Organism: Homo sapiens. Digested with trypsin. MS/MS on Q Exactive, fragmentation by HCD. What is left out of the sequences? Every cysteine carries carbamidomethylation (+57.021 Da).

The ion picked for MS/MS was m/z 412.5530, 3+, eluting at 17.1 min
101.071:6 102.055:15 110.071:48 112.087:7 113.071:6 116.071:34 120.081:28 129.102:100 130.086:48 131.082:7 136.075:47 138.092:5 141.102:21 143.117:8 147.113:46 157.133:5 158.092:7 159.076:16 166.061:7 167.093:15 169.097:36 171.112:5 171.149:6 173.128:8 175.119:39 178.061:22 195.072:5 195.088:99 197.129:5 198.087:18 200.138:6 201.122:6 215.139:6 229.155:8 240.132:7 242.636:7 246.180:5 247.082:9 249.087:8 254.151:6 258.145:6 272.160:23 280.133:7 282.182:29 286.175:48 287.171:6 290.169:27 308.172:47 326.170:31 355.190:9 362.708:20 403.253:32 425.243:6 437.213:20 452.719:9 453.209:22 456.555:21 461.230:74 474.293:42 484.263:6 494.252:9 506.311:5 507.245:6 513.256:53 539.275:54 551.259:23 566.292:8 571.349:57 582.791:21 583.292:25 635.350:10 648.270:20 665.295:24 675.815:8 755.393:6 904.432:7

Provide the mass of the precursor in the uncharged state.
1234.637 Da, where the mass equals 3 times (m/z − 1.00728).

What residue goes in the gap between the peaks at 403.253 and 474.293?
The peaks are 71.040 apart, matching alanine (A) with residue mass 71.037.

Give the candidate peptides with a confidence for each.
GHLENNPALE[+14.0157]K
Confidence: probable, 90%

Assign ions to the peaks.
* 129.102 = y1-H2O
* 195.088 = b2
* 571.349 = y5
* 286.175 = y5++
* 110.071 = immonium H
* 130.086 = y1-NH3
* 308.172 = b3
* 147.113 = y1
* 474.293 = y4
* 403.253 = y3
* 282.182 = int PAL
* 290.169 = y2
* 665.295 = b6
* 272.160 = y2-H2O
* 551.259 = b5
* 648.270 = b6-NH3
* 437.213 = b4
* 102.055 = immonium E
* 167.093 = a2

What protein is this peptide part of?
Putative ribosomal protein uL10-like (RPLP0P6, Q8NHW5), residues 67 to 77; the same sequence is also encoded elsewhere (other genes: 1).